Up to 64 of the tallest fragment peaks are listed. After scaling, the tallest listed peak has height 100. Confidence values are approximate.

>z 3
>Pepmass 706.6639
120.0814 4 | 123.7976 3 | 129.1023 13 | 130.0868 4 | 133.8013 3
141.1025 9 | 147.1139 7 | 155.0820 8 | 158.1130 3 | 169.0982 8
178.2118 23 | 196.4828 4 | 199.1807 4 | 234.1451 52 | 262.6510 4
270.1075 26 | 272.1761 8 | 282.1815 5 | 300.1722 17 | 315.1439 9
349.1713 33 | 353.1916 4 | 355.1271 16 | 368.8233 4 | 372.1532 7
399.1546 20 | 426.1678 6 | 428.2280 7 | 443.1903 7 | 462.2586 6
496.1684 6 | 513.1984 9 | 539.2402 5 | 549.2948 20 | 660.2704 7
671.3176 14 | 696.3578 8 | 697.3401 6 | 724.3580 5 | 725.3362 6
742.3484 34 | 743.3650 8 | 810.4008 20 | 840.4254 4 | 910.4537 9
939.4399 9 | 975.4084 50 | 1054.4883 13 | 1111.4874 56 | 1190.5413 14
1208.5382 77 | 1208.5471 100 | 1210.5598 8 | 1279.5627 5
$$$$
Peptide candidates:
  LWQQDAPAPGDENFSLN(deam)SK | secure
Mods: deamidation on N17
Molecular formula: C93H136N24O33
Calculated mass: 2116.9702 Da
Precursor error: -0.1 ppm
Intensity explained: 69%
Bond coverage: 16 of 18
Explained peaks: y11 1208.5471 | y10 1111.4874 | y2 234.1451 | b6 742.3484 | y3 349.1713 | PGD internal 270.1075 | y7 810.4008 | PGDE internal 399.1546 | y5 549.2948 | b2 300.1722 | y11-H2O 1190.5413 | b5 671.3176 | y1-H2O 129.1023 | y9 1054.4883 | AP-CO internal 141.1025 | PGDEN internal 513.1984 | y8 939.4399 | WQ internal 315.1439 | b8 910.4537 | y6 696.3578 | a2 272.1761 | AP internal 169.0982 | PG internal 155.0820 | y1 147.1139 | QQD internal 372.1532 | QQDA internal 443.1903 | b3 428.2280 | b6-NH3 725.3362 | y4 462.2586 | y12 1279.5627 | y1-NH3 130.0868 | Imm-F 120.0814

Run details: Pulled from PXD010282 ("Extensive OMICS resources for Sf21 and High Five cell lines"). Species listed for the study: Spodoptera frugiperda and Trichoplusia ni. Sample conditions: strain: High Five; material: cells; extract: tryptic peptides, high pH reversed-phase prefractionated; method: MaxQuant Andromeda peak list, HCD FTMS. Proteins were proteolysed with trypsin. Note that fragments of known charge are reported as if singly charged.